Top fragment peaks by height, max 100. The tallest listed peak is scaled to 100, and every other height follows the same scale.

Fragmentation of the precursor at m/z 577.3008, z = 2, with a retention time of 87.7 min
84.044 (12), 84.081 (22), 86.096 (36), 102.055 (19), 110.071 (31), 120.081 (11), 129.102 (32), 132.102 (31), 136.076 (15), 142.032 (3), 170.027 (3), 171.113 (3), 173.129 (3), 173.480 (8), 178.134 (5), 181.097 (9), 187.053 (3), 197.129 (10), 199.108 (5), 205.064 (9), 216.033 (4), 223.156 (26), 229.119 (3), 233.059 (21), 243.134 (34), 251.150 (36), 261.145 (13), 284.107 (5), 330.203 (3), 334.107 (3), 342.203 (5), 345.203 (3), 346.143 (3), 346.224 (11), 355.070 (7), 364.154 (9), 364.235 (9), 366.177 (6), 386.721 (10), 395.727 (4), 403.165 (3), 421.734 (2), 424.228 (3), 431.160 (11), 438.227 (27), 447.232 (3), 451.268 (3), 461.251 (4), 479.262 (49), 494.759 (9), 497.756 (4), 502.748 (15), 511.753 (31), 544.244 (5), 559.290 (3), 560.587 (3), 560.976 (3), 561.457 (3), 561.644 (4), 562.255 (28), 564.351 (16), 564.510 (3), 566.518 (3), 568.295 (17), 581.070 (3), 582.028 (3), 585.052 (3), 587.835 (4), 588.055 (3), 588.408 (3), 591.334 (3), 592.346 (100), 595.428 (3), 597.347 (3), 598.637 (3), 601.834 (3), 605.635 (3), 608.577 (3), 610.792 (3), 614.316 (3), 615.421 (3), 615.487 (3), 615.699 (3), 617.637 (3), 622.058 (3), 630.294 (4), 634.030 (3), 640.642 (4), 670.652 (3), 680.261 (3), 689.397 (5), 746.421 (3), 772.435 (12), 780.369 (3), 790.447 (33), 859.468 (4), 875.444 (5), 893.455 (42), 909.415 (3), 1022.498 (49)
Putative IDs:
#1 HLIDLPTCEL [very strong]
Modified residues: none
Formula: C51H84N12O16S
Calculated mass: 1152.5849 Da
Intensity explained: 75%
Bond coverage: 8 of 9
Protein match: Serine/threonine-protein phosphatase 4 regulatory subunit 3B (PPP4R3B, Q5MIZ7)
Taxon: Homo sapiens
Neutral mass: 1152.587 Da
Order not shown by the fragments: H1-L2
Peaks accounted for: 84.044 = imm. E-H2O, 86.096 = imm. L/I, 102.055 = imm. E, 110.071 = imm. H, 132.102 = y1, 171.113 = int. PT-CO, 181.097 = int. PT-H2O, 187.053 = int. TC-H2O, 199.108 = int. PT, 205.064 = int. TC, 223.156 = a2, 229.119 = int. ID, 233.059 = int. CE, 243.134 = y2-H2O, 251.150 = b2, 261.145 = y2, 334.107 = int. TCE, 342.203 = int. LID, 345.203 = b6^2, 346.143 = y3-H2O, 346.224 = b3-H2O, 364.154 = y3, 364.235 = b3, 386.721 = b7-H2O^2, 395.727 = b7^2, 431.160 = int. PTCE, 438.227 = b8-H2O^2, 447.232 = b8^2, 451.268 = a4, 461.251 = b4-H2O, 479.262 = b4, 502.748 = b9-H2O^2, 511.753 = b9^2, 544.244 = y5-H2O, 562.255 = y5, 564.351 = a5, 568.295 = p-H2O^2, 592.346 = b5, 689.397 = b6, 772.435 = b7-H2O, 790.447 = b7, 875.444 = b8-H2O, 893.455 = b8, 1022.498 = b9

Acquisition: organism=Homo sapiens. Experimental condition: run type: fraction series; strain: SK-N-MC expressing HLA-A*02:01; material: cells; health: Ewing sarcoma; treatment: interferon gamma; dose: 100 IU/mL; time: 24 h; extract: HLA class I peptides (bb7.2 immunoprecipitation); fraction: 10. The peptides were analyzed without enzymatic digestion. Acquisition details: instrument Orbitrap Fusion, fragmentation HCD.